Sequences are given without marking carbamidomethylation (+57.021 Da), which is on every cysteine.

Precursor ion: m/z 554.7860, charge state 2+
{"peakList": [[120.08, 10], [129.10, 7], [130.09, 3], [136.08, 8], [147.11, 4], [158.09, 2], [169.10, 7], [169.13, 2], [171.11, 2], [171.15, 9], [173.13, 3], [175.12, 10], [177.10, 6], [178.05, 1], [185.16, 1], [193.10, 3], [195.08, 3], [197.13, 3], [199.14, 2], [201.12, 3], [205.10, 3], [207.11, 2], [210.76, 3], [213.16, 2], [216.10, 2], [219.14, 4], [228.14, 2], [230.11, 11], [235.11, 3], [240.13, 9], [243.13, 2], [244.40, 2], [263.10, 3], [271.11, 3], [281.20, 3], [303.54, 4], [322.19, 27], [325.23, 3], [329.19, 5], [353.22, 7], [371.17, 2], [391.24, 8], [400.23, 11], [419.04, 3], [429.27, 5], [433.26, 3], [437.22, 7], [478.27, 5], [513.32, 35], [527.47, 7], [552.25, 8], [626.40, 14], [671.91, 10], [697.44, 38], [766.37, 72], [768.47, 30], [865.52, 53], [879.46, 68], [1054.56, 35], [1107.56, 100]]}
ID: TQITLDDFR (near certain, 99%)
Molecular formula: C48H77N13O17; Monoisotopic mass: 1107.5560 Da; Precursor error: +1.3 ppm; Matched intensity: 31%; Backbone bonds with an ion: 6 of 8; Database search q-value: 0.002; Protein: Flagellar associated protein (CHLRE_02g081050v5, A0A2K3E0J7); Precursor neutral mass: 1107.557 Da; Specificity: one end was not made by the enzyme
Peaks accounted for: 175.12 [y1+]; 322.19 [y2+]; 437.22 [y3+]; 552.25 [y4+]; 766.37 [y6+]; 879.46 [y7+]; 230.11 [b2+]; 158.09 [y1-NH3+]; 120.08 [F immonium]

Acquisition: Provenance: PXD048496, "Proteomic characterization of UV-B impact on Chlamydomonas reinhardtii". The sample derives from Chlamydomonas reinhardtii. Recorded for this sample: material: cells, membrane-enriched pellet; treatment: UV-B; time: 16 h; medium: High Salt Medium. Digest: trypsin. Source instrument: Q Exactive HF.